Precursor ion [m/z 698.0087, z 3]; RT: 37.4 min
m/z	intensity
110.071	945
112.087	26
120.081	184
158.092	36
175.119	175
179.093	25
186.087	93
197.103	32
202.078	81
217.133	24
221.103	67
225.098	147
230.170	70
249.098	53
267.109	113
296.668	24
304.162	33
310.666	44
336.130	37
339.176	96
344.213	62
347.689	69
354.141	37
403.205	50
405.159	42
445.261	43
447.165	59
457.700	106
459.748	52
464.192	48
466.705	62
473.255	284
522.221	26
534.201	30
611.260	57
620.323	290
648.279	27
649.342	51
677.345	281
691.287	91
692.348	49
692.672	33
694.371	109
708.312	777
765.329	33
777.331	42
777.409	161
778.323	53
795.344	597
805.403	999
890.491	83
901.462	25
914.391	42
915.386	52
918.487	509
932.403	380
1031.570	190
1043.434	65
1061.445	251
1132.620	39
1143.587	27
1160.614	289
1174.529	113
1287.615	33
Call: [+229.1629]-NEFGQLLEHSPFC[+57.0215]ER 0.99
Molecular formula: C89[13C]4H139N24[15N]O28S | Precursor mass error: -0.2 ppm | Intensity explained: 91% | Bond coverage: 14 of 14 | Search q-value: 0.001
Peak identities:
110.071	945	H immonium
112.087	26	R-17 immonium
120.081	184	F immonium
158.092	36	y1-17
175.119	175	y1
179.093	25	none
186.087	93	internal GQ
197.103	32	internal HS-28
202.078	81	none
217.133	24	none
221.103	67	none
225.098	147	internal HS
230.170	70	whole tag
249.098	53	internal EH-18
267.109	113	internal EH
296.668	24	none
304.162	33	y2
310.666	44	none
336.130	37	internal EHS-18
339.176	96	none
344.213	62	b1
347.689	69	none
354.141	37	internal EHS
403.205	50	none
405.159	42	internal PFC[+57.0215]
445.261	43	a2
447.165	59	y3-17
457.700	106	y7-18^2+
459.748	52	none
464.192	48	y3
466.705	62	y7^2+
473.255	284	b2
522.221	26	y8-18^2+
534.201	30	internal PFC[+57.0215]E
611.260	57	y4
620.323	290	b3
648.279	27	none
649.342	51	b9^2+
677.345	281	b4
691.287	91	y5-17
692.348	49	none
692.672	33	none
694.371	109	none
708.312	777	y5
765.329	33	none
777.331	42	y6-18
777.409	161	a5
778.323	53	y6-17
795.344	597	y6
805.403	999	b5
890.491	83	a6
901.462	25	b6-17
914.391	42	y7-18
915.386	52	none
918.487	509	b6
932.403	380	y7
1031.570	190	b7
1043.434	65	y8-18
1061.445	251	y8
1132.620	39	a8
1143.587	27	b8-17
1160.614	289	b8
1174.529	113	y9
1287.615	33	y10

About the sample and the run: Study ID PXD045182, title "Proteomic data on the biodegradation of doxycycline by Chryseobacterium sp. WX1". The sample was sourced from Chryseobacterium sp. P567. The sample: strain: WX1; material: cells; time: 24 h; medium: doxycycline degradation medium. The proteins were cleaved with trypsin. These are HCD spectra acquired on Orbitrap Exploris 480.